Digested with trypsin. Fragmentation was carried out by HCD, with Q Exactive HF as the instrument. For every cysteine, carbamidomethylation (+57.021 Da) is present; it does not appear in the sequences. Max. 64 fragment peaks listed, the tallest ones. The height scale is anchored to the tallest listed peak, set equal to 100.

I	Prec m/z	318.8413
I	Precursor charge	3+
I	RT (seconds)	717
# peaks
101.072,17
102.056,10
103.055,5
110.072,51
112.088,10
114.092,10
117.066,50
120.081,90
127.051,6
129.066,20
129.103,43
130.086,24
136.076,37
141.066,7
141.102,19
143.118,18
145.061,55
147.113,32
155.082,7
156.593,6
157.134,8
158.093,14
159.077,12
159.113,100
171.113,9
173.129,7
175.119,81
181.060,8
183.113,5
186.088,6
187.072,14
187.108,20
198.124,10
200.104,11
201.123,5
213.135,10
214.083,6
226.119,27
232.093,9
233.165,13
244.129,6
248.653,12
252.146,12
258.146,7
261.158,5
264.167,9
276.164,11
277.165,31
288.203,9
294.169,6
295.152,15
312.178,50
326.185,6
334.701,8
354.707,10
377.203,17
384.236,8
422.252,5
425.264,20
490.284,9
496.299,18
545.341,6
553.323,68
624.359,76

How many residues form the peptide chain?
It has 10 residues.

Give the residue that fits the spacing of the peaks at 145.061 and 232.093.
The two peaks differ by 87.032; this matches serine (S), residue mass 87.032.

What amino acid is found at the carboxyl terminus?
It is arginine (R).

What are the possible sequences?
SGSVAGALHR (99%)

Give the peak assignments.
175.119: y1, 312.178: y2, 156.593: y2²⁺, 425.264: y3, 213.135: y3²⁺, 496.299: y4, 248.653: y4²⁺, 553.323: y5, 277.165: y5²⁺, 624.359: y6, 145.061: b2, 232.093: b3, 158.093: y1-NH3, 294.169: y2-H2O, 295.152: y2-NH3, 127.051: b2-H2O, 214.083: b3-H2O, 117.066: a2, 101.072: int. AG-CO, 129.066: int. AG, 143.118: int. VA-CO, 159.113: int. SV-CO, 171.113: int. VA, 187.108: int. SV, 200.104: int. AGA, 226.119: int. GSV-H2O, 244.129: int. GSV, 258.146: int. SVA, 110.072: Imm-H, 112.088: Imm-R-NH3

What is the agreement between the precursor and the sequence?
Calculated m/z 318.8420 implies an error of -2.3 ppm.

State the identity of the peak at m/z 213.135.
The ion observed at m/z 213.135 is y3²⁺. It represents the last 3 residues (LHR), charge 2+.

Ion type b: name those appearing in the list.
b2 and b3.

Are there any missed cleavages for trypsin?
Missed cleavages: none.